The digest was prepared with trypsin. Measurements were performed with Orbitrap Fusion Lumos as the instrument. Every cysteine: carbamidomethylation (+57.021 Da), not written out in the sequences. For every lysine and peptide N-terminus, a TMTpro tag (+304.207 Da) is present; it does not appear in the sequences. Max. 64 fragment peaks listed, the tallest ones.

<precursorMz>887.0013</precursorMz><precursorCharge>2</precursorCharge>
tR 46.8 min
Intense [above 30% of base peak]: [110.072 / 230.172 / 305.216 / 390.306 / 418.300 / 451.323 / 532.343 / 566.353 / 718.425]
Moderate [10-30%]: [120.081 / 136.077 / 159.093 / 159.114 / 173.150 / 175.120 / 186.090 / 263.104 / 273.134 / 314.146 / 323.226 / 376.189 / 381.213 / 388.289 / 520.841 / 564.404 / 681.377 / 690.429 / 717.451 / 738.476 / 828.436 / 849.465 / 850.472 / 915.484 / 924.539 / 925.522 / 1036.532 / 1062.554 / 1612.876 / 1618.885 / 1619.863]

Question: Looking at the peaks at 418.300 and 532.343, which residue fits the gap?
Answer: The observed gap, 114.043, agrees with the residue mass of asparagine (N), 114.043.

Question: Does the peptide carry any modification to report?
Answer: None.

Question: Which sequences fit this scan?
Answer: INWMADSSLK (99%)

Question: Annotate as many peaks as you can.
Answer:
159.09: imm. W
305.22: cleaved tag
390.31: a1
418.30: b1
451.32: y1
532.34: b2
564.40: y2
690.43: a3
718.43: b3
738.48: y4
849.47: b4
924.54: y6

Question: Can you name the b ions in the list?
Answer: b1, b2, b3 and b4.

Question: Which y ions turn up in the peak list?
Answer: y1, y2, y4 and y6.

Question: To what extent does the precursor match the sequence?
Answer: Using the theoretical m/z of 886.9967, one obtains an error of +5.2 ppm.